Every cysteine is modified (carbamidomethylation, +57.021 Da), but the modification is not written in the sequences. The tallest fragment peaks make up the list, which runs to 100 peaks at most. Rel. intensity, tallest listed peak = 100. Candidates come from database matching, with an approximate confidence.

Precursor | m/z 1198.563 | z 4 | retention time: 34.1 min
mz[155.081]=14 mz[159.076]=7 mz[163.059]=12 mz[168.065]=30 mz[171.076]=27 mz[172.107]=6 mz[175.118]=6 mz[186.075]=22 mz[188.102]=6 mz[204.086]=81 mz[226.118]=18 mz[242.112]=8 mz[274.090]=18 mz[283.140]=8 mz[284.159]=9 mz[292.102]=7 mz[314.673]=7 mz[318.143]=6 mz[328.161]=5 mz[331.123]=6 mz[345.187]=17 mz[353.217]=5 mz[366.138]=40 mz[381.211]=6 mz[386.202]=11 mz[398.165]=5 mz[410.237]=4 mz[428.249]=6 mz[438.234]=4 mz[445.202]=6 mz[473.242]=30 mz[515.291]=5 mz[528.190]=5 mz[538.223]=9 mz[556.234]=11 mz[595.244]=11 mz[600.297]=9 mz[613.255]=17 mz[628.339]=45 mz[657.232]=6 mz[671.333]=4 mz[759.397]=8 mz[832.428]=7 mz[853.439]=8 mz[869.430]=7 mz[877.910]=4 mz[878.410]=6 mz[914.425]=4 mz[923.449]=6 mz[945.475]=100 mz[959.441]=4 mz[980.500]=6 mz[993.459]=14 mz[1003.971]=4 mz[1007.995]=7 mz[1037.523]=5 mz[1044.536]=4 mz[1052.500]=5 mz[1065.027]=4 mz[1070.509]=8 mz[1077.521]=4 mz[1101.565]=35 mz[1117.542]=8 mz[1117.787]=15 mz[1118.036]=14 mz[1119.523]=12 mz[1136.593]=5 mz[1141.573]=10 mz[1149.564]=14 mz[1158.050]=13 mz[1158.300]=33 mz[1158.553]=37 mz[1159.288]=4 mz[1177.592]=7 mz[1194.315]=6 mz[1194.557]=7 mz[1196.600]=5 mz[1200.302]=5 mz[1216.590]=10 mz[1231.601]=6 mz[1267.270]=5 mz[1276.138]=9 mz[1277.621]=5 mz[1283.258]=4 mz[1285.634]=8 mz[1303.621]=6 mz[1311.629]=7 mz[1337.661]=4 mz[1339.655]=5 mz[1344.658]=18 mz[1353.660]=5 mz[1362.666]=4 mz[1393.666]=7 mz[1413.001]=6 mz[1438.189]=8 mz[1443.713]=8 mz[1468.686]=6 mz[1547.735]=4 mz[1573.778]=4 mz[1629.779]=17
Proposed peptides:
  NMTEDVAQTLKFMYGSLDSAFCQVENTPRLDHFFSLFFER (confidence 60%)
Measured neutral mass: 4790.223 Da
Explained peaks: y1 (175.118) | y3²⁺ (226.118) | y7²⁺ (473.242) | y7 (945.475) | y17²⁺ (1077.521) | y18²⁺ (1141.573) | parent-NH3⁴⁺ (1194.315) | parent-NH3⁴⁺ M+1 (1194.557) | b11 (1231.601) | y10 (1344.658)

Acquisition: Proteolysis: trypsin. Fragmentation technique: HCD.